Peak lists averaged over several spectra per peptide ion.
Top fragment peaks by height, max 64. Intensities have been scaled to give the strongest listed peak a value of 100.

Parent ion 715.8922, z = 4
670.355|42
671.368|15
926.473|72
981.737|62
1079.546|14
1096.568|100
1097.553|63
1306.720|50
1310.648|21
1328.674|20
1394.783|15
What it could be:
1. ILFLNNAINHGIFSPLGIQQSHELGK (0.60)
Matched peaks:
670.355|42 <y_6>
671.368|15 <y_6 iso1>
926.473|72 <y_8>
981.737|62 <none>
1079.546|14 <y_10-NH3>
1096.568|100 <y_10>
1097.553|63 <y_10 iso1>
1306.720|50 <y_12>
1310.648|21 <none>
1328.674|20 <none>
1394.783|15 <none>

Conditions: Origin (species): Escherichia coli. These are HCD spectra.